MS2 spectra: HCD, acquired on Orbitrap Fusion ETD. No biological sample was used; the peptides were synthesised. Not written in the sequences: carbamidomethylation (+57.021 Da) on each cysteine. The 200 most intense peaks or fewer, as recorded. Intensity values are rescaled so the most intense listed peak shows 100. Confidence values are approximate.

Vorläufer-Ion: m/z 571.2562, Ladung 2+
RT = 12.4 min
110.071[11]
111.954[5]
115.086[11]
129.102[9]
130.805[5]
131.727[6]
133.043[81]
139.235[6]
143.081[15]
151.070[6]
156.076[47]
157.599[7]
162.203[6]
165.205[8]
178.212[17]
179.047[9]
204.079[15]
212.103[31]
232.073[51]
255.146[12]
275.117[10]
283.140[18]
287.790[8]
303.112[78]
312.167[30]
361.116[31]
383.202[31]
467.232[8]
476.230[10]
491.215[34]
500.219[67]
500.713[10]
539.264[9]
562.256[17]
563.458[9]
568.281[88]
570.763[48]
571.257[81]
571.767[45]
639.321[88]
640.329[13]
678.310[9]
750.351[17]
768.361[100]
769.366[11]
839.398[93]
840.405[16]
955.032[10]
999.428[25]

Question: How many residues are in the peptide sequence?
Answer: Residues: 12.

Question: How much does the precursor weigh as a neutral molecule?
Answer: That works out to 1140.498 Da: (m/z − 1.00728) × 2.

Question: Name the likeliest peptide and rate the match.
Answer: AACAEAGQAGVH, 0.99

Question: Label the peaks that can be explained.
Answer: 768.361 y8, 839.398 y9, 639.321 y7, 568.281 y6, 133.043 imm. C(cam), 571.257 prec 2+, 303.112 b3, 500.219 y10 2+, 232.073 int(AC), 156.076 y1, 571.767 prec 2+ isotope, 491.215 y10-H2O 2+, 383.202 y4, 361.116 int(CAE), 312.167 y3, 999.428 y10, 562.256 prec-H2O 2+, 750.351 y8-H2O, 840.405 y9 isotope, 143.081 b2, 204.079 int(AC-CO), 640.329 y7 isotope, 255.146 y2, 110.071 imm. H, 115.086 a2, 769.366 y8 isotope, 275.117 a3, 500.713 y10 2+ isotope

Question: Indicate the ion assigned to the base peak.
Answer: m/z 768.361 is assigned as y8, that is, the last 8 residues (EAGQAGVH), charge 1+.